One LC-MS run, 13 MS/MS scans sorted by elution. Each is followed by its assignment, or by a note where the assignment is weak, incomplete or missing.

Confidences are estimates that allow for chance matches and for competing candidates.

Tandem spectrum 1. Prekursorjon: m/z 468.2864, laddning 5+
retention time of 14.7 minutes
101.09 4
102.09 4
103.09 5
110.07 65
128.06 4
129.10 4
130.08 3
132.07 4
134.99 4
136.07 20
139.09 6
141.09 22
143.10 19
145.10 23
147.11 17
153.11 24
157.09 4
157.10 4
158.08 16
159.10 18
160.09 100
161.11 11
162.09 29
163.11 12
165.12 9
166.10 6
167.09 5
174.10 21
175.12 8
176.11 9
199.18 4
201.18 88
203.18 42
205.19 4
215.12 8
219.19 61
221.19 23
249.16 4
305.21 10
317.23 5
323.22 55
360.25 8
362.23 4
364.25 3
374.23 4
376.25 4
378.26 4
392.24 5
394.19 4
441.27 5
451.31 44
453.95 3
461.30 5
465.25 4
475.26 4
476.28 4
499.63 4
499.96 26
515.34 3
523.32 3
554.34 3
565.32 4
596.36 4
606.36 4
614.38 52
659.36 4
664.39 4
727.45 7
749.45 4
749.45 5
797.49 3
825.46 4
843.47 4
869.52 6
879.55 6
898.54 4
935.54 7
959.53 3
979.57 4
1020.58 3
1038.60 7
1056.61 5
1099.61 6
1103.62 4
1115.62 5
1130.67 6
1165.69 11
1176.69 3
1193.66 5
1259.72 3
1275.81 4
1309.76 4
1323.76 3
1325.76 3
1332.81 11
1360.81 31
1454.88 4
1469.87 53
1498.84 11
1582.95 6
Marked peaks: no ion series assigned
Top hit: unidentified

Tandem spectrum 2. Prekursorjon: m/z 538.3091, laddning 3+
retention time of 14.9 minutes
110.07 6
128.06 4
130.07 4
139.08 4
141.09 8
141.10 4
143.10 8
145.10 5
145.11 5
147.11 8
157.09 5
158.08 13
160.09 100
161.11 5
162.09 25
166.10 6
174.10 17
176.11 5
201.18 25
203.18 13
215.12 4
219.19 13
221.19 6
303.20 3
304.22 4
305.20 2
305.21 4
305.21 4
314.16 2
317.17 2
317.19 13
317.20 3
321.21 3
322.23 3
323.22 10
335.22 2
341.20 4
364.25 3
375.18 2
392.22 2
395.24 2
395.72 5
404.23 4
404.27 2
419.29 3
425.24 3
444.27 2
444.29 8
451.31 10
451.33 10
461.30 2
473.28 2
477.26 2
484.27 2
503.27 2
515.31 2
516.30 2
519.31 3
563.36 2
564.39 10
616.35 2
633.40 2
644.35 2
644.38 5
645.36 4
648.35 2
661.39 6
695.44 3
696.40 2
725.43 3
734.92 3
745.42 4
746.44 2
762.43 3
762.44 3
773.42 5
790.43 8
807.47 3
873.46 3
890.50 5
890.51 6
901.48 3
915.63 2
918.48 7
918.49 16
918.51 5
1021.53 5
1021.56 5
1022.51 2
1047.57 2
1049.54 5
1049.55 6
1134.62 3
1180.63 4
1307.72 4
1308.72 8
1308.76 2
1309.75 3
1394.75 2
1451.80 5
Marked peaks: 451.31: y1 +K[iTRAQ8plex] | 564.39: y2 +L | 695.44: y3 +M | 661.39: b3 +[iTRAQ8plex]-RAE | 790.43: b4 +E | 395.72: b4^2+ | 918.49: b5 +Q | 1049.54: b6 +M | 1134.62: y7-18 | 644.38: b3-17 | 773.42: b4-17 | 901.48: b5-17 | 633.40: a3 | 762.44: a4 | 890.50: a5 | 1021.53: a6 | 305.21: tag ion
Top hit: [iTRAQ8plex]-RAEEQMLK[iTRAQ8plex] (confidence 55%) / something unlisted (confidence 45%)

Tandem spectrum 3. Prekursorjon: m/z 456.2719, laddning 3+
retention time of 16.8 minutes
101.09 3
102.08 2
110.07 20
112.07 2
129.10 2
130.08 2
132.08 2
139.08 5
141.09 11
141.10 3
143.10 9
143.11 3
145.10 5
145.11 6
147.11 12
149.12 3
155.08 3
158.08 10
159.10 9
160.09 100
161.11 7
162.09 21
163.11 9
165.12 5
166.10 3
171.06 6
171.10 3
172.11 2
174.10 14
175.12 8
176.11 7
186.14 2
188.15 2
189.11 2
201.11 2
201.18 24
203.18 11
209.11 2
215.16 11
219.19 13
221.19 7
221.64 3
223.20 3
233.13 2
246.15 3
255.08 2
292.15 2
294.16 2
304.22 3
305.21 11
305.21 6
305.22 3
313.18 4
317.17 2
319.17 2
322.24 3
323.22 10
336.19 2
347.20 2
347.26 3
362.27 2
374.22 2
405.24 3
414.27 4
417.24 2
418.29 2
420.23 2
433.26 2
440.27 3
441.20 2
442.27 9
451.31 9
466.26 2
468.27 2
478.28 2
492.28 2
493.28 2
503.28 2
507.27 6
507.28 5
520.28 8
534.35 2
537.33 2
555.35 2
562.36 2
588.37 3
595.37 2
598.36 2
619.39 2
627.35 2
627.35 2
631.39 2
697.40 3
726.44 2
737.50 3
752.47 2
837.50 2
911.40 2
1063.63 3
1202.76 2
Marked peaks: no ion series assigned
Top hit: not identified

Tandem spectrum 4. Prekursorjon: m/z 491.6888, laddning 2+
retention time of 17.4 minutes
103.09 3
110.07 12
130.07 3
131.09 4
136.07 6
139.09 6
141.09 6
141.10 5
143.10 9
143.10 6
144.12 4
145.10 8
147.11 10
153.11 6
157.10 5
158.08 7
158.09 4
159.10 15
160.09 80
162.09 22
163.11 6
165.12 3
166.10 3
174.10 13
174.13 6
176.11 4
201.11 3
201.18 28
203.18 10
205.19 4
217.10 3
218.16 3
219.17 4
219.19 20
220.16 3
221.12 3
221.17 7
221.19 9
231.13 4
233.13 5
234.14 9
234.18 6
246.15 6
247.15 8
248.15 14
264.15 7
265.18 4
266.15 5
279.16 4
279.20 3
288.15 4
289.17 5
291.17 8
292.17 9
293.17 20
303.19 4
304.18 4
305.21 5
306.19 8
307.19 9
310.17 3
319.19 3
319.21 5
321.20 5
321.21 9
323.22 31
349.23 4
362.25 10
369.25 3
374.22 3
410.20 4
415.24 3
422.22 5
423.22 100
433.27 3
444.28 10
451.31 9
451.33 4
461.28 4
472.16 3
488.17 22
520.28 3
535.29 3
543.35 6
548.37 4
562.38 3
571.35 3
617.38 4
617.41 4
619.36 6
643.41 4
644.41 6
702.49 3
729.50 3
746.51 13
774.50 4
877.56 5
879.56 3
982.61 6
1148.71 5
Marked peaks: no ion series assigned
Top hit: no confident match

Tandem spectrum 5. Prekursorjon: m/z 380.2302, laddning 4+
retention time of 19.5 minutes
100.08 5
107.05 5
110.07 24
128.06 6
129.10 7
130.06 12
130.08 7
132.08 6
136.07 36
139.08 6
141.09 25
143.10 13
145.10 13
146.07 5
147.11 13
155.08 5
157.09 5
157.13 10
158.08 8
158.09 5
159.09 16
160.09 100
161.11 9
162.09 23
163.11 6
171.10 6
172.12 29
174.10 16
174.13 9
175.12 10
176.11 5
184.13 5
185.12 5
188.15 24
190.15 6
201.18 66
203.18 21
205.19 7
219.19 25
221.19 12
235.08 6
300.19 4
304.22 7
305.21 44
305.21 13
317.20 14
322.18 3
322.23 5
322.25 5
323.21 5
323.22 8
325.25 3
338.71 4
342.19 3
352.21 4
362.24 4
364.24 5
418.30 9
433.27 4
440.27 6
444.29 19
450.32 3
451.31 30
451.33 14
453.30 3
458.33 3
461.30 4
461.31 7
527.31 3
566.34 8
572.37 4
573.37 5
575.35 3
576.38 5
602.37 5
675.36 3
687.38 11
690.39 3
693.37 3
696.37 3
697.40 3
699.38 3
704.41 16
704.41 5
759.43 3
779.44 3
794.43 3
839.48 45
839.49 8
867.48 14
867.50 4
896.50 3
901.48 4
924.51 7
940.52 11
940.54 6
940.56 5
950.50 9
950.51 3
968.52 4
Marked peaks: 451.31: y1 +K[iTRAQ8plex] | 461.31: b1 +[iTRAQ8plex]-R | 704.41: b3 +WG | 867.48: b4 +Y | 968.52: b5 +T | 687.38: b3-17 | 950.51: b5-18 | 839.48: a4 | 940.52: a5 | 136.07: imm(Y) | 159.09: imm(W) | 305.21: tag ion
Top hit: [iTRAQ8plex]-RWGYTVK[iTRAQ8plex] (confidence 75%) / something unlisted (confidence 25%)

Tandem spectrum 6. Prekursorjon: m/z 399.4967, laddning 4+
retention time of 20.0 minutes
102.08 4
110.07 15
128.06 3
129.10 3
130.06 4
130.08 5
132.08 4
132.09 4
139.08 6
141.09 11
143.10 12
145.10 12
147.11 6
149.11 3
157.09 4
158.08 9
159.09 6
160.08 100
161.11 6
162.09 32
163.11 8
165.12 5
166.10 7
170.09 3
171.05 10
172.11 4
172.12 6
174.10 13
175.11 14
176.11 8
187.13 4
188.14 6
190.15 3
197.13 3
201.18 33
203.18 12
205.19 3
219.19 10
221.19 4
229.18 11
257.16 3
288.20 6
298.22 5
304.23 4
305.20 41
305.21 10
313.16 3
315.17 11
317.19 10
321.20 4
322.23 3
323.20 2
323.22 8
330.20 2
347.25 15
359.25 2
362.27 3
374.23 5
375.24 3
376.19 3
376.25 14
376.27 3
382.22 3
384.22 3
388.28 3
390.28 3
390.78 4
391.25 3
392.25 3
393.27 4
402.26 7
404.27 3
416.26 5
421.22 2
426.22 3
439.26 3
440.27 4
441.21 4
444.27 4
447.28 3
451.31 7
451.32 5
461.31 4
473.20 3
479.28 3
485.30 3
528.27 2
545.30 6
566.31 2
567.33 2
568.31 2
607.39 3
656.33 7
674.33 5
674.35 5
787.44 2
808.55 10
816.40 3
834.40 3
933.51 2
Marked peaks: 175.11: y1 +R | 288.20: y2 +L | 416.26: y3 +Q | 545.30: y4 +E | 674.35: y5 +E | 787.44: y6 +L | 376.25: b1 +[iTRAQ8plex]-A | 808.55: b2 +K[iTRAQ8plex] | 461.31: b3^2+ +L | 528.27: y4-17 | 656.33: y5-18 | 305.21: tag ion
Top hit: [iTRAQ8plex]-AK[iTRAQ8plex]LEEQLR (confidence 85%) / something unlisted (confidence 15%)
Bonds covered: 7 of 7 | Order not fixed by the main ion series: none

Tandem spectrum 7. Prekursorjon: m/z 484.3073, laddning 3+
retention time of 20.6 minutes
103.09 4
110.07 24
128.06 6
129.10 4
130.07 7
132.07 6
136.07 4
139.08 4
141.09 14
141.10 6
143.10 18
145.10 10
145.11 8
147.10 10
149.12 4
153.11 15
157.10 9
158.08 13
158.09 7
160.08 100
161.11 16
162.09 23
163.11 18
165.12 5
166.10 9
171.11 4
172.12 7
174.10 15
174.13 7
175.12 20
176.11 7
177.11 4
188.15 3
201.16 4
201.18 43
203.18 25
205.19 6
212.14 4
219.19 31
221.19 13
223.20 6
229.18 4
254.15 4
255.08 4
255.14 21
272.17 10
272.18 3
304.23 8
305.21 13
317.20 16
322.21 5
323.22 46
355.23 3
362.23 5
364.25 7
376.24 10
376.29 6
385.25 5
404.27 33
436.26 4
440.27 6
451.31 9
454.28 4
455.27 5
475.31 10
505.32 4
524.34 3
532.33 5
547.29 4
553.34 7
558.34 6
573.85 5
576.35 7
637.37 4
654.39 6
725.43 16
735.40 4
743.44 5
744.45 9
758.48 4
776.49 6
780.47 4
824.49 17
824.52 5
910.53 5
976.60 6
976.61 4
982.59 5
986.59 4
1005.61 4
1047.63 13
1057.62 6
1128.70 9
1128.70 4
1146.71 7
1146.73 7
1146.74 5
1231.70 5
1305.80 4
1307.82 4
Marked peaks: no ion series assigned
Top hit: unknown

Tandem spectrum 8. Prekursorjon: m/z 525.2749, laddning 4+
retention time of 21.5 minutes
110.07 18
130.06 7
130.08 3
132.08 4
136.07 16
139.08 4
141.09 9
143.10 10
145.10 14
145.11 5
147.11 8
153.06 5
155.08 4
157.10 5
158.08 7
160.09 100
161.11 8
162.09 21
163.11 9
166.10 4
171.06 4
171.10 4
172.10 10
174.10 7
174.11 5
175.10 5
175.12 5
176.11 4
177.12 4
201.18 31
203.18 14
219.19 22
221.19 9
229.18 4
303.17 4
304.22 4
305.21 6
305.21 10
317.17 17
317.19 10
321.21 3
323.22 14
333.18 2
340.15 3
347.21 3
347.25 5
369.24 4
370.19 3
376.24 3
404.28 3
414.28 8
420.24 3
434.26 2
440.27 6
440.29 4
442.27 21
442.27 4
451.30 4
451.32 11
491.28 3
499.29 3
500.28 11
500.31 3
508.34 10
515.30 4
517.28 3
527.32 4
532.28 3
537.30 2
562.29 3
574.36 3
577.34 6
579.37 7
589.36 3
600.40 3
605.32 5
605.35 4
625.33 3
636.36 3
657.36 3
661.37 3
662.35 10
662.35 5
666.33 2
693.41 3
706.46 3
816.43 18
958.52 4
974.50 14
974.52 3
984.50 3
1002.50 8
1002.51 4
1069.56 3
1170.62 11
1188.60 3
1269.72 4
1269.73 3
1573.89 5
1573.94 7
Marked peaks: no ion series assigned
Top hit: unassigned

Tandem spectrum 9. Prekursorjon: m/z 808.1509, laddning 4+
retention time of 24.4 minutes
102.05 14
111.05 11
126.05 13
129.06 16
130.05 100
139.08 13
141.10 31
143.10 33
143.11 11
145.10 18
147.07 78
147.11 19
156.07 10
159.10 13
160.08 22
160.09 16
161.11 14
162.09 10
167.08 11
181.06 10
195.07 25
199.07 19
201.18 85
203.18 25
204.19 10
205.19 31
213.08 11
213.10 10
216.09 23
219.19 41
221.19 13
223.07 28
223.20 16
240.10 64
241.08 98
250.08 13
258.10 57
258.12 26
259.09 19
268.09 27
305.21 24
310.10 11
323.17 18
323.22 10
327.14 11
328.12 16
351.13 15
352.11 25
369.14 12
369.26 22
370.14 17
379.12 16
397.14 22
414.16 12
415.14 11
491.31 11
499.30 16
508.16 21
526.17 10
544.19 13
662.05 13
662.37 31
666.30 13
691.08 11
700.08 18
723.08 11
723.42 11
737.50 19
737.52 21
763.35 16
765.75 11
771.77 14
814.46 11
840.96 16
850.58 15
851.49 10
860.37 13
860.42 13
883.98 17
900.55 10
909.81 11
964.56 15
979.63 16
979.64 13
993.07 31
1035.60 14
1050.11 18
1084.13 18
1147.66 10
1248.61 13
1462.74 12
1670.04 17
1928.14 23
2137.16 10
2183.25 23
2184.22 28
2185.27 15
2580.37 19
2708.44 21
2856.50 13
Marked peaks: no ion series assigned
Top hit: no confident match

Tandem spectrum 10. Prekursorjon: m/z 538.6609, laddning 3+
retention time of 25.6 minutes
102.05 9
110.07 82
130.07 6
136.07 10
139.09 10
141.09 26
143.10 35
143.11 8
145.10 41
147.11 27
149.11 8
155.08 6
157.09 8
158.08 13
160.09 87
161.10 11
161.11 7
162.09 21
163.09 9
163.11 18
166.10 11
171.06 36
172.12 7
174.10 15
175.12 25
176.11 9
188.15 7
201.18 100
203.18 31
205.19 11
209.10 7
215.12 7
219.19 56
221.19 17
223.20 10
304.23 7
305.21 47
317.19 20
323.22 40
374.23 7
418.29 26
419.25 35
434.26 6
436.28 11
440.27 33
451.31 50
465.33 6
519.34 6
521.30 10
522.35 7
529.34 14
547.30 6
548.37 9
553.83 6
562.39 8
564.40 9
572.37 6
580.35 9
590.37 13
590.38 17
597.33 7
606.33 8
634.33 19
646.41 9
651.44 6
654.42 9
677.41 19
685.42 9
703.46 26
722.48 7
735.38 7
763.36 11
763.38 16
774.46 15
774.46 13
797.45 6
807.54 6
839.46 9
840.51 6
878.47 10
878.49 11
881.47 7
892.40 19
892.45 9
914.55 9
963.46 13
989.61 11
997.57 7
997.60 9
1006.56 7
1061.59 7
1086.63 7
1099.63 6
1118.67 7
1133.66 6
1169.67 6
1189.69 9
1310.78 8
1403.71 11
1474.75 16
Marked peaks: 451.31: y1 +K[iTRAQ8plex] | 580.35: y2 +E | 677.41: y3 +P | 774.46: y4 +P | 418.29: b1 +[iTRAQ8plex]-L | 519.34: b2 +T | 590.38: b3 +A | 703.46: b4 +L | 840.51: b5 +H | 572.37: b3-18 | 562.39: a3 | 102.05: imm(E) | 110.07: imm(H)
Top hit: [iTRAQ8plex]-LTALHPPEK[iTRAQ8plex] (confidence 98%)
Bonds covered: 8 of 8 | Order not fixed by the main ion series: none

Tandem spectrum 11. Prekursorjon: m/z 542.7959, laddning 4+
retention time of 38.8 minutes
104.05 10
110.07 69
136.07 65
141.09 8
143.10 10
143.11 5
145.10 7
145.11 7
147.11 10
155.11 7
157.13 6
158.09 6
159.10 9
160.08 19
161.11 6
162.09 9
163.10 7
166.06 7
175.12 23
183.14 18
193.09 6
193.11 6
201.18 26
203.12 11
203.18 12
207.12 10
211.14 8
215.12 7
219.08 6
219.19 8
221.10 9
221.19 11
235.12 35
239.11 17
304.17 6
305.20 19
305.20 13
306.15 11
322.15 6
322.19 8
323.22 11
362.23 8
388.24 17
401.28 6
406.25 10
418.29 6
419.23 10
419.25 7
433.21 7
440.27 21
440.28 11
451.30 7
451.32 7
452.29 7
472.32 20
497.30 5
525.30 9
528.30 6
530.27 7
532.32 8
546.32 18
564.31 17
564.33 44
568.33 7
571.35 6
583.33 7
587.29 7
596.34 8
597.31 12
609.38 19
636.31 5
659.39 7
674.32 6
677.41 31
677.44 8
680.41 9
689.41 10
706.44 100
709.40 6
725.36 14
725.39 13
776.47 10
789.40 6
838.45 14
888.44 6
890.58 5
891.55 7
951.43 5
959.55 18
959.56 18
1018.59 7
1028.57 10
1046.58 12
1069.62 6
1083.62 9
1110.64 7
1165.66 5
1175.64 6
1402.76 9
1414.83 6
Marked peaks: 175.12: y1 +R | 322.19: y2 +F | 597.31: y4 +QF | 725.36: y5 +Q | 838.45: y6 +L | 959.55: b6 | 1046.58: b7 +S | 158.09: y1-17 | 1028.57: b7-18 | 1175.64: b8-18 | 1018.59: a7
Top hit: [iTRAQ8plex]-RAQLADSFHLQQFFR (confidence 90%)
Bonds covered: 7 of 14 | Order not fixed by the main ion series: R1-D6, F8-H9, Q12-F13

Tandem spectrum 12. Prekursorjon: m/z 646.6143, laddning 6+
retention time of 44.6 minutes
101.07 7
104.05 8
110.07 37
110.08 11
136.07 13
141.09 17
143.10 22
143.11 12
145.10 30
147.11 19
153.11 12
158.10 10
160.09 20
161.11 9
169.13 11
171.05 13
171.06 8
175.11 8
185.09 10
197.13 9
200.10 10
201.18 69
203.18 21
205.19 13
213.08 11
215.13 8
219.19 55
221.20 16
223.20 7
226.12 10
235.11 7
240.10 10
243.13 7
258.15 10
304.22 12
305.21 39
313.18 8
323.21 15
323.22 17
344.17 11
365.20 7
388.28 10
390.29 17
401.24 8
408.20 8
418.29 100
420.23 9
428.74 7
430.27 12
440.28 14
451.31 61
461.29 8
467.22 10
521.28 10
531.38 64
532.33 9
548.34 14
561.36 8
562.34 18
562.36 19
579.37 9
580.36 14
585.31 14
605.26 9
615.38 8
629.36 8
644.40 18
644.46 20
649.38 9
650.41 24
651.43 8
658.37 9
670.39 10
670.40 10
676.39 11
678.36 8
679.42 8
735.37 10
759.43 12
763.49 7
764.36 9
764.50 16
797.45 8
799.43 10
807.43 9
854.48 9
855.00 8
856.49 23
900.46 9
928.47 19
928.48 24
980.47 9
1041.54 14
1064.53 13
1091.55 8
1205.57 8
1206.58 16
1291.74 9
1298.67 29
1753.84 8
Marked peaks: no ion series assigned
Top hit: no confident match

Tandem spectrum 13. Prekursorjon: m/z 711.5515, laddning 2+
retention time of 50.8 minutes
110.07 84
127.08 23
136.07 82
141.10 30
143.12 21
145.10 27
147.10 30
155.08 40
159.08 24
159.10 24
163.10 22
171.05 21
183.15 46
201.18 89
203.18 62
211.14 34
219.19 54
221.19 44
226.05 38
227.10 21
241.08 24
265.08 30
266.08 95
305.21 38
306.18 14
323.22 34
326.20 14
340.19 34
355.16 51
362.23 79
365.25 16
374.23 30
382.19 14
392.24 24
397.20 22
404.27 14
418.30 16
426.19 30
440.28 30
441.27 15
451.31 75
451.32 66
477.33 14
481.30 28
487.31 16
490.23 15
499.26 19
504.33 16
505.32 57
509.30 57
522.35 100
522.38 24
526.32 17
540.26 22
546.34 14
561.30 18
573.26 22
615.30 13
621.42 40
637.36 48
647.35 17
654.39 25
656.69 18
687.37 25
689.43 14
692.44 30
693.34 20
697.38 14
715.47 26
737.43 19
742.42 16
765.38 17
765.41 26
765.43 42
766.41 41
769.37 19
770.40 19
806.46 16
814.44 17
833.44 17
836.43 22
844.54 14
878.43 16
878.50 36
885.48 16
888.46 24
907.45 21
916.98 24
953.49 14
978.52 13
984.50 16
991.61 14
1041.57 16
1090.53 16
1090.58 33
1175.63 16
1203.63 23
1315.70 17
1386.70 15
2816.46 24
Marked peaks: no ion series assigned
Top hit: unassigned

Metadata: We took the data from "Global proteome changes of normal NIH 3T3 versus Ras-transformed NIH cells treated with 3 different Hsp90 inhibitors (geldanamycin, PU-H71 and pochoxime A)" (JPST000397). The sample comes from Mus musculus. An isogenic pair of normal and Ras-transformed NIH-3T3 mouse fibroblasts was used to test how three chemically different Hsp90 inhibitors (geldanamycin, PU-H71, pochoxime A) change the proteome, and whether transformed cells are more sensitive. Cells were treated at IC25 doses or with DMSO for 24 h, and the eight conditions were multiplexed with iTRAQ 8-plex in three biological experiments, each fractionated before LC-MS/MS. Conditions of this sample: material: cultured fibroblast cells; time: 24 h treatment; medium: DMEM with 10% fetal bovine serum; mixed in run: normal NIH-3T3 and Ras-transformed NIH-3T3 cells treated with vehicle (DMSO), geldanamycin, PU-H71 or pochoxime A. Proteolysis: trypsin. What were the spectra measured on? TripleTOF 5600.